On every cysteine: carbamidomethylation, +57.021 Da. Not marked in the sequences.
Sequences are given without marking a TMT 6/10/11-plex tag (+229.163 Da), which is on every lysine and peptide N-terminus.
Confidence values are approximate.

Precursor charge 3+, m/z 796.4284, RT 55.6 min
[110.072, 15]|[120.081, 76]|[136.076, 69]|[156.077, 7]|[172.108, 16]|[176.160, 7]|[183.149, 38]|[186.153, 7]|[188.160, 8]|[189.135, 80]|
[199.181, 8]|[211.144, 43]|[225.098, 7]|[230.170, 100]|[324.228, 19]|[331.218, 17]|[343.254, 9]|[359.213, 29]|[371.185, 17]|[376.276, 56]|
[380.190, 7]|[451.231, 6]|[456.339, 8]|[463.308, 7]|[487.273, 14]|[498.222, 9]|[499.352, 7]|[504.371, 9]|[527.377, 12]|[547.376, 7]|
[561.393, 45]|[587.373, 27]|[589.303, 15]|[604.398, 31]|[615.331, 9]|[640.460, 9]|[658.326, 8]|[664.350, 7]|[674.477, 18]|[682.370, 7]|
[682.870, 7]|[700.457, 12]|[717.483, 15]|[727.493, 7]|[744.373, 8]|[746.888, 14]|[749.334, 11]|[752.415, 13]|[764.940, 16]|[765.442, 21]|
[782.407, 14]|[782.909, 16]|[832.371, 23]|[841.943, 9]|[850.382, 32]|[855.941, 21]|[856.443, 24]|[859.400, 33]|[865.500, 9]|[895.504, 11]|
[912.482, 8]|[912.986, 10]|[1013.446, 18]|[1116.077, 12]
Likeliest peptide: EQQEDFKEAFLLFDR[+14.0157]
Estimated probability: 90%
Modified residues: methylation on R15
Mass error: +2.5 ppm
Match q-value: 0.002
Protein: Myosin light chain 1/3, skeletal muscle isoform (Myl1, P05977)
Organism: Mus musculus
Measured neutral mass: 2386.263 Da
Assignments: 189.135: y1; 451.231: y3; 895.504: y7; 764.940: y10^2; 359.213: b1; 487.273: b2; 615.331: b3; 744.373: b4; 859.400: b5; 682.370: b7^2; 746.888: b8^2; 782.407: b9^2; 855.941: b10^2; 912.482: b11^2; 172.108: y1-17; 331.218: a1; 120.081: imm(F); 230.170: tag ion; 682.870: b7^2 iso1; 765.442: y10^2 iso1; 782.909: b9^2 iso1; 856.443: b10^2 iso1; 912.986: b11^2 iso1

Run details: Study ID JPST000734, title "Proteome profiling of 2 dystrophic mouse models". The biological source of the sample is Mus musculus. The digest was prepared with trypsin. MS/MS on Q Exactive, fragmentation by HCD.